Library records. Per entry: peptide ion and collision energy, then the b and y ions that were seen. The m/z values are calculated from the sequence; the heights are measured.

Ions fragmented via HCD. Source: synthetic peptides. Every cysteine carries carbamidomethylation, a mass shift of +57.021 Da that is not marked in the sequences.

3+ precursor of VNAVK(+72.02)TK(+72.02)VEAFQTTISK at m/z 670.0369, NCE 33
(147.113, 81) "y1"; (214.119, 67) "b2"; (234.145, 39) "y2"; (275.166, 17) "y5²⁺"; (285.156, 63) "b3"
(339.195, 15) "y6²⁺"; (347.229, 40) "y3"; (448.277, 25) "y4"; (549.324, 39) "y5"; (584.340, 37) "b5"
(677.383, 26) "y6"; (685.388, 22) "b6"; (812.943, 22) "y13²⁺"; (824.451, 52) "y7"; (885.504, 29) "b7"
(895.488, 49) "y8"; (1024.531, 100) "y9"; (1123.599, 32) "y10"

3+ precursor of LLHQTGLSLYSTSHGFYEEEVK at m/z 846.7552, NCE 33
(147.113, 58) "y1"; (227.175, 7) "b2"; (246.181, 58) "y2"; (364.234, 100) "b3"; (375.224, 11) "y3"
(492.293, 22) "b4"; (504.266, 27) "y4"; (569.264, 22) "y9²⁺"; (593.341, 17) "b5"; (612.780, 12) "y10²⁺"
(650.362, 13) "b6"; (706.820, 7) "y12²⁺"; (763.446, 9) "b7"; (788.352, 11) "y13²⁺"; (796.372, 20) "y6"
(844.894, 8) "y14²⁺"; (850.478, 15) "b8"; (888.410, 22) "y15²⁺"; (943.441, 26) "y7"; (963.562, 10) "b9"
(973.463, 24) "y17²⁺"; (1000.462, 90) "y8"; (1018.000, 11) "b18²⁺"; (1023.986, 39) "y18²⁺"; (1082.521, 8) "b19²⁺"
(1126.625, 8) "b10"; (1137.521, 43) "y9"; (1147.042, 10) "b20²⁺"; (1156.545, 8) "y20²⁺"; (1224.553, 25) "y10"
(1325.601, 21) "y11"; (1412.633, 36) "y12"; (1575.696, 27) "y13"; (1775.812, 9) "y15"

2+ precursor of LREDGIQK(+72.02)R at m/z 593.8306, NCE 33
(175.119, 48) "y1"; (270.192, 13) "b2"; (375.235, 7) "y2"; (399.235, 7) "b3"; (503.294, 12) "y3"
(506.775, 4) "b8²⁺"; (514.262, 79) "b4"; (537.289, 11) "y8²⁺"; (571.283, 10) "b5"; (616.378, 5) "y4"
(673.399, 100) "y5"; (684.367, 26) "b6"; (788.426, 26) "y6"; (812.426, 43) "b7"; (917.469, 61) "y7"
(1012.542, 22) "b8"

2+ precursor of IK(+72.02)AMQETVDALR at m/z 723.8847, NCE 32
(175.119, 23) "y1"; (288.203, 9) "y2"; (314.207, 78) "b2"; (359.240, 27) "y3"; (385.245, 48) "b3"
(466.246, 1) "y8²⁺"; (474.267, 6) "y4"; (487.255, 1) "b8²⁺"; (531.766, 1) "y9²⁺"; (567.285, 3) "y10²⁺"
(573.336, 7) "y5"; (636.829, 1) "b11²⁺"; (667.343, 1) "y11²⁺"; (674.383, 19) "y6"; (803.426, 19) "y7"
(874.434, 2) "b7"; (931.484, 34) "y8"; (1062.525, 38) "y9"; (1133.562, 100) "y10"; (1159.566, 1) "b10"
(1333.678, 4) "y11"

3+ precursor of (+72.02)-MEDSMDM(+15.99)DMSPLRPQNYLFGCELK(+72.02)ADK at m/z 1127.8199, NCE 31
(262.140, 100) "y2"; (333.177, 54) "y3"; (533.293, 35) "y4"; (646.377, 24) "y5"; (775.420, 24) "y6"
(935.450, 30) "y7"; (955.975, 49) "y15²⁺"; (992.472, 51) "y8"

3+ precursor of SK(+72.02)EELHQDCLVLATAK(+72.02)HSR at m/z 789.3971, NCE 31
(175.119, 32) "y1"; (200.109, 15) "y3²⁺"; (262.151, 25) "y2"; (288.155, 47) "b2"; (330.166, 7) "b5²⁺"
(335.685, 8) "y5²⁺"; (386.209, 15) "y6²⁺"; (399.210, 25) "y3"; (417.198, 26) "b3"; (421.728, 12) "y7²⁺"
(478.270, 20) "y8²⁺"; (520.238, 7) "b8²⁺"; (527.804, 2) "y9²⁺"; (546.241, 7) "b4"; (584.346, 1) "y10²⁺"
(599.326, 25) "y4"; (659.325, 4) "b5"; (670.363, 17) "y5"; (706.330, 2) "b11²⁺"; (771.411, 81) "y6"
(796.384, 9) "b6"; (842.448, 100) "y7"; (910.975, 2) "y15²⁺"; (924.442, 10) "b7"; (955.532, 93) "y8"
(1039.469, 7) "b8"; (1053.020, 2) "b17²⁺"; (1054.600, 19) "y9"; (1167.684, 3) "y10"; (1411.652, 2) "b11"

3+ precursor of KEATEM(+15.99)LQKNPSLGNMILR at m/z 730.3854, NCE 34
(175.119, 73) "y1"; (258.145, 16) "b2"; (288.203, 15) "y2"; (329.182, 22) "b3"; (430.230, 12) "b4"
(474.229, 14) "b8²⁺"; (743.882, 27) "b13²⁺"; (903.508, 15) "y8"; (1114.604, 100) "y10"; (1486.757, 31) "b13"

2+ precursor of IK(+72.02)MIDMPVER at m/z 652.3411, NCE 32
(175.119, 18) "y1"; (304.162, 6) "y2"; (314.207, 80) "b2"; (373.679, 1) "y6²⁺"; (403.230, 2) "y3"
(430.221, 1) "y7²⁺"; (445.248, 27) "b3"; (451.230, 1) "b7²⁺"; (500.283, 30) "y4"; (558.332, 1) "b4"
(595.799, 5) "y9²⁺"; (631.323, 53) "y5"; (673.359, 2) "b5"; (746.350, 40) "y6"; (804.399, 1) "b6"
(859.434, 47) "y7"; (990.475, 100) "y8"; (1129.563, 1) "b9"; (1190.591, 11) "y9"